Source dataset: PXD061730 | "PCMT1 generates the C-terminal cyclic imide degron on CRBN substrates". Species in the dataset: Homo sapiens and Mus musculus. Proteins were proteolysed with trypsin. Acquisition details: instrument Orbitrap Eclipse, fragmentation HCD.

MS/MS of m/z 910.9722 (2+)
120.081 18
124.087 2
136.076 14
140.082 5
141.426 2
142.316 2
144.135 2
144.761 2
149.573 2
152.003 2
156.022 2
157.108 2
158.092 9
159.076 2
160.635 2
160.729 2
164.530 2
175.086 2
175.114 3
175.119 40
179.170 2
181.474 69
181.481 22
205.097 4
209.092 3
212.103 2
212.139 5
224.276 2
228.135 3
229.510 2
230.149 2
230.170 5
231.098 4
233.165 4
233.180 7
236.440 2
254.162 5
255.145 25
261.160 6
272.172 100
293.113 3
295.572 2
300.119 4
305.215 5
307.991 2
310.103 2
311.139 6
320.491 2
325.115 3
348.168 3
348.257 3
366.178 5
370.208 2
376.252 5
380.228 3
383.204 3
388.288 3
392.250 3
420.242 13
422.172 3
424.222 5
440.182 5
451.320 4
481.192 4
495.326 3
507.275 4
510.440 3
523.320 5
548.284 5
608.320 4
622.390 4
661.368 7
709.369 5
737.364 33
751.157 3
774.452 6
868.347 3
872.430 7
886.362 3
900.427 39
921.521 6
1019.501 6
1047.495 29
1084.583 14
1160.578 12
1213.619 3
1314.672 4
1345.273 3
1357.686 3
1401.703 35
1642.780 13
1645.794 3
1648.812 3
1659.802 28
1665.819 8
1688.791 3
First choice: (tmtpro)-DSTEYFIIFEPR - 99%
Formula: C79[13C]7H126N16[15N]2O25 | Error: -1.0 ppm | Explained intensity: 62% | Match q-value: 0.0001 | Source protein: Structural maintenance of chromosomes flexible hinge domain-containing protein 1 (Smchd1, Q6P5D8) | Organism: Mus musculus | Neutral mass: 1819.930 Da | Order taken from the database: F9-E10
Peak assignments:
120.08,imm F
136.08,imm Y
157.11,y1-H2O
158.09,y1-NH3
175.12,y1
231.10,TE internal
233.17,FI-CO internal
254.16,y2-H2O
255.15,y2-NH3
261.16,FI internal
272.17,y2
293.11,EY internal
305.22,whole tag
311.14,YF internal
383.20,y3-H2O
392.25,a1
420.24,b1
422.17,EYF-H2O internal
424.22,YFI internal
440.18,EYF internal
481.19,STEY internal
507.28,b2
548.28,y4
608.32,b3
661.37,y5
709.37,a4
737.36,b4
774.45,y6
872.43,a5
900.43,b5
921.52,y7
1019.50,a6
1047.50,b6
1084.58,y8
1160.58,b7
1213.62,y9
1314.67,y10
1401.70,y11